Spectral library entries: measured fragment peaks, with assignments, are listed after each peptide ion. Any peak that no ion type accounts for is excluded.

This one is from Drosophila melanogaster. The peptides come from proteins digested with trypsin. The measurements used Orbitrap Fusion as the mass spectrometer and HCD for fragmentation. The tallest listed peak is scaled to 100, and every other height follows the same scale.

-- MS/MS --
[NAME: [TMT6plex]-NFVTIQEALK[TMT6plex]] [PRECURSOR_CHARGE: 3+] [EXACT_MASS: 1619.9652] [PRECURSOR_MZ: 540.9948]
m/e          height       annotation
--------------------------------------
120.081      9            Imm-F
187.144      9            int(TI-28)
215.139      4            int(TI)
230.113      4            int(QE-28)
230.170      35           whole tag
240.097      5            int(QE-18)
242.149      7            int(IQ)
245.183      4            y2(2+)
258.108      14           int(QE)
311.134      2            int(QEA-18)
316.217      2            a1
329.145      3            int(QEA)
343.197      2            int(TIQ)
344.212      14           b1
359.248      2            y1-17
376.275      91           y1
400.246      9            y5-18(2+)
463.285      11           a2
489.358      62           y2
491.280      53           b2
507.314      2            y7-18(2+)
560.396      53           y3
562.354      7            a3
590.349      52           b3
663.401      6            a4
671.428      7            y4-18
673.385      63           b4-18
689.438      41           y4
691.396      100          b4
776.485      7            a5
786.470      12           b5-18
800.470      15           y5-17
804.480      25           b5
817.496      15           y5
904.541      2            a6
932.538      8            b6
1061.581     3            b7
Estimated confidence: secure

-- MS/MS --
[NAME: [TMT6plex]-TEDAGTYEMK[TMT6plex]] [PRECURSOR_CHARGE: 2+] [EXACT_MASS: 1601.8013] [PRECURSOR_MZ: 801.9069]
m/e          height       annotation
--------------------------------------
136.075      5            Imm-Y
230.170      100          whole tag
293.112      1            int(YE)
303.222      10           a1
331.217      18           b1
376.274      36           y1
432.264      10           a2
460.259      20           b2
507.315      31           y2
557.276      1            b3-18
575.286      82           b3
618.327      1            a4
636.357      15           y3
646.322      14           b4
675.350      1            a5
703.344      15           b5
776.396      9            a6
786.380      6            b6-18
792.900      11           precursor-18(2+)
799.420      17           y4
804.392      19           b6
900.467      6            y5
939.459      7            a7
949.446      6            b7-18
957.488      16           y6
967.454      12           b7
1028.526     31           y7
1068.500     6            a8
1078.485     2            b8-18
1096.496     28           b8
1143.552     10           y8
1227.537     10           b9
1254.582     2            y9-18
1272.593     8            y9
Estimated confidence: secure